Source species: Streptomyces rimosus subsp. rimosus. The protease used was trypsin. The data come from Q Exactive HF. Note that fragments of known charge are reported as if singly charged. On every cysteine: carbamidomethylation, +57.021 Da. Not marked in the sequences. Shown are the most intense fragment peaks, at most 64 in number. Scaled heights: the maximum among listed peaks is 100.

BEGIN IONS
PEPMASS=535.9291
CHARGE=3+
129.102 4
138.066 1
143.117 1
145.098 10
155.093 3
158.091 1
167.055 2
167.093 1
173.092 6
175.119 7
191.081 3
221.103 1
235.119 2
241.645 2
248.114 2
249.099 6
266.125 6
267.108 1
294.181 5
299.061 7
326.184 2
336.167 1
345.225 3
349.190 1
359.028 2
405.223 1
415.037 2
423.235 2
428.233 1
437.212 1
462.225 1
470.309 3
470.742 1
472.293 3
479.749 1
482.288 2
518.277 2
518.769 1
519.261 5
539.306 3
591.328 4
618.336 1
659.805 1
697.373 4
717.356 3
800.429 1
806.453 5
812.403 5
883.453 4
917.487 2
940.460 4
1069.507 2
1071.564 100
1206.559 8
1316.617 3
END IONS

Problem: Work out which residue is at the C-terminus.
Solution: Residue: arginine (R).

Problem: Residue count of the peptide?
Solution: The peptide has 15 residues.

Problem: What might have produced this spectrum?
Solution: TAVQHEQN[Deamidated]GTGHAVR (confidence 99%)

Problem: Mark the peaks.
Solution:
y1+ 175.119
y3+ 345.225
y4+ 482.288
y4++ 241.645
y5+ 539.306
y7+ 697.373
y7++ 349.190
y8+ 812.403
y9+ 940.460
y9++ 470.742
y10+ 1069.507
y11+ 1206.559
y13++ 717.356
b2+ 173.092
y1-NH3+ 158.091
y9-NH3++ 462.225
y12-H2O+ 1316.617
b5-H2O+ 519.261
a2+ 145.098
int GHA 266.125

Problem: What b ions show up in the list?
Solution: b2.